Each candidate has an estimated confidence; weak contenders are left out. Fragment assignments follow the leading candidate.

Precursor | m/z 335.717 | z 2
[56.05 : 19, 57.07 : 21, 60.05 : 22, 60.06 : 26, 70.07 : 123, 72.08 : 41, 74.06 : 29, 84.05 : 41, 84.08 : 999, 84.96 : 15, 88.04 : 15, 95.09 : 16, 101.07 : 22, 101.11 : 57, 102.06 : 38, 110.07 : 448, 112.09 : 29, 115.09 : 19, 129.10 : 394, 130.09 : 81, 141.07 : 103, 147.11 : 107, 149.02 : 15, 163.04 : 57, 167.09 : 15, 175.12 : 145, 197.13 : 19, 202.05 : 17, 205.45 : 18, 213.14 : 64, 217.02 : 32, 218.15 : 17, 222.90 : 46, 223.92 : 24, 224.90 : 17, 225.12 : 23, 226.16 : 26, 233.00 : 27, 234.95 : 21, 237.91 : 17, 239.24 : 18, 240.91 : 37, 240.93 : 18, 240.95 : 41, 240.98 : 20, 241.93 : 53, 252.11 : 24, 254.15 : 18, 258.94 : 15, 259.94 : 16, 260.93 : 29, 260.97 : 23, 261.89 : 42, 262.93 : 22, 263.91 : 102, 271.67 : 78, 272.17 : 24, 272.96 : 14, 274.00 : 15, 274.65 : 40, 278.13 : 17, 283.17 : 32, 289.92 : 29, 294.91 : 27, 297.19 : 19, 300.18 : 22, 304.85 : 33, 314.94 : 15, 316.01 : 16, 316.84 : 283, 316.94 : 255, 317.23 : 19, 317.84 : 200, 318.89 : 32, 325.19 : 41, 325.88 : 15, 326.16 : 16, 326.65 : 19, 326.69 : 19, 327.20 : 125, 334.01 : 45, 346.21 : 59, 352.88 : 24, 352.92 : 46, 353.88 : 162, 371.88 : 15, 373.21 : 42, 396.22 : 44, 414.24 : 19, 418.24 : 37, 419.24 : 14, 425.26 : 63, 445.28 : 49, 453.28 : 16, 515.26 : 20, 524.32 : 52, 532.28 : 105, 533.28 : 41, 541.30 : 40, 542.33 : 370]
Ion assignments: 70.07 is imm(P), 72.08 is imm(V), 84.08 is imm(K-NH3), 101.11 is a1+, 129.10 is y1-H2O+, 130.09 is y1-NH3+, 147.11 is y1+, 218.15 is y2+, 226.16 is b2+, 254.15 is b6-NH3++, 271.67 is y6++, 327.20 is parent-NH3++, 346.21 is y4+, 445.28 is y5+, 453.28 is b5+, 524.32 is b6+, 542.33 is y6+
Match: KPVGAAK
ID confidence: 0.95
From protein: Histone H1.2 (H1-2, P16403)

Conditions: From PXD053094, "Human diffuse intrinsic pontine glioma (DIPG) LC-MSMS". Species of origin: Homo sapiens. Sample details: material: anti-Flag immunoprecipitate from whole-cell lysate; extract: Flag affinity pull-down, SDS-PAGE gel bands. The digesting enzyme was trypsin. These are HCD spectra acquired on Q Exactive HF.